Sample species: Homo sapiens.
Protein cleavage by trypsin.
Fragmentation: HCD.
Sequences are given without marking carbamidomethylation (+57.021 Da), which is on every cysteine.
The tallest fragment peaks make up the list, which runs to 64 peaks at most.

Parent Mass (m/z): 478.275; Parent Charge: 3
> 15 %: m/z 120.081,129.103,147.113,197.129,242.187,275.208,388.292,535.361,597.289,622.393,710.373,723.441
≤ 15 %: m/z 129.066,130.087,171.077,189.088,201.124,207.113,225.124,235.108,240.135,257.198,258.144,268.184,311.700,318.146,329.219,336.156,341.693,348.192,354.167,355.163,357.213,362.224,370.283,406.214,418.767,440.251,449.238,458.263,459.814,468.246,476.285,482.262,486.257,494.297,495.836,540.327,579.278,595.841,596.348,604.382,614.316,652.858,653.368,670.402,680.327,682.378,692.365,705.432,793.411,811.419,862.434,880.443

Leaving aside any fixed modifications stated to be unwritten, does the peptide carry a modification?
Yes, it carries cyclisation to pyroglutamate on the N-terminus.

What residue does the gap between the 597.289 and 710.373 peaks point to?
Peak-to-peak difference 113.084; matches leucine or isoleucine (L/I), residue mass 113.084.

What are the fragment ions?
120.081 = immonium F, 129.103 = y1-18, 130.087 = y1-17, 147.113 = y1, 171.077 = internal-TS-18, 189.088 = internal-TS, 197.129 = a2, 207.113 = b2-18, 225.124 = b2, 235.108 = internal-SF, 240.135 = internal-EK-18, 242.187 = internal-LK, 257.198 = y2-18, 258.144 = internal-EK, 268.184 = y4^2, 275.208 = y2, 311.700 = y5^2, 336.156 = b3-18, 348.192 = internal-SFL, 354.167 = b3, 357.213 = internal-KDI, 362.224 = y6^2, 370.283 = y3-18, 388.292 = y3, 406.214 = b7^2, 418.767 = y7^2, 449.238 = internal-ITSF, 458.263 = internal-KDIT, 476.285 = y8^2, 482.262 = b4, 486.257 = internal-IEKD, 535.361 = y4, 540.327 = y9^2, 579.278 = b5-18, 595.841 = y10-18^2, 597.289 = b5, 604.382 = y5-18, 622.393 = y5, 682.378 = a6, 692.365 = b6-18, 705.432 = y6-18, 710.373 = b6, 723.441 = y6, 793.411 = b7-18, 811.419 = b7, 880.443 = b8-18

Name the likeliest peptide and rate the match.
(-17.03)-QIEKDITSFLKK - confident, 99%

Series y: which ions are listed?
y1, y2, y3, y4, y5, y6, y7, y8 and y9.

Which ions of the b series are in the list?
b2, b3, b4, b5, b6 and b7.

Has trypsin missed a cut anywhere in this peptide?
The missed-cleavage count is 2, with no cut after K4 and K11.

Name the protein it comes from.
Cytochrome P450 2U1 (CYP2U1, Q7Z449), residues 289 to 300.